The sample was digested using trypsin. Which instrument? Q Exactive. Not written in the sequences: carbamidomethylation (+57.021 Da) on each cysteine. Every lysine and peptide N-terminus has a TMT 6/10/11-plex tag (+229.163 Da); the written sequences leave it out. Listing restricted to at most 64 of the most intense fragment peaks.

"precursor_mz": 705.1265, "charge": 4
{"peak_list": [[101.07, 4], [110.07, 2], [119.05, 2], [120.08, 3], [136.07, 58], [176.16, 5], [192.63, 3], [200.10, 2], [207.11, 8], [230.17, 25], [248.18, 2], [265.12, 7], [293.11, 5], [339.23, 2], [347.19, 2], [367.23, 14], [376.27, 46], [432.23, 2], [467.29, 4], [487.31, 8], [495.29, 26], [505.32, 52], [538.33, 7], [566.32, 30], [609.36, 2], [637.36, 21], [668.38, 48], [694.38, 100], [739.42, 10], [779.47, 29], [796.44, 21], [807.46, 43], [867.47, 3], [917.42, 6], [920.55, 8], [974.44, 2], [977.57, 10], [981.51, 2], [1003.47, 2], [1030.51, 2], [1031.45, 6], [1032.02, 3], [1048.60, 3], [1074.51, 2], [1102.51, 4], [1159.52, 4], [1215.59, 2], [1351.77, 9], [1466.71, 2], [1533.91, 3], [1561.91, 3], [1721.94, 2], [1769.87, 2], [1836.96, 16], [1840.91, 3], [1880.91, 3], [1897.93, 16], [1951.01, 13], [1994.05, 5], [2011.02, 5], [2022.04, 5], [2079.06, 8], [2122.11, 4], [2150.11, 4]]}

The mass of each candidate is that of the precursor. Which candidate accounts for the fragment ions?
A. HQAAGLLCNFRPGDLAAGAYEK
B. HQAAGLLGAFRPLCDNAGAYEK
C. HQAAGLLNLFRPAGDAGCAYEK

Answer: B (HQAAGLLGAFRPLCDNAGAYEK).

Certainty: confident
Explained peaks: 694.38 (b5), 136.07 (imm. Y), 505.32 (y2), 668.38 (y3), 376.27 (y1), 807.46 (b6), 566.32 (b3), 779.47 (a6), 495.29 (b2), 230.17 (whole tag), 637.36 (b4), 796.44 (y5), 1897.93 (y15), 1836.96 (b15), 367.23 (b1), 1951.01 (b16), 977.57 (b8), 739.42 (y4), 1351.77 (b11), 487.31 (y2-H2O), 2079.06 (b18), 920.55 (b7), 538.33 (a3), 265.12 (internal YE-CO), 2011.02 (y16), 2022.04 (b17), 293.11 (internal YE), 1994.05 (a17), 2150.11 (b19), 101.07 (imm. Q), 2122.11 (a19), 467.29 (a2), 1561.91 (b13), 120.08 (imm. F), 1880.91 (y15-NH3), 1048.60 (b9), 1533.91 (a13), 1840.91 (y14), 867.47 (y6), 981.51 (y7), 1721.94 (b14), 339.23 (a1), 1769.87 (y13), 432.23 (internal GAFR), 609.36 (a4), 200.10 (internal QA), 1466.71 (y11), 110.07 (imm. H)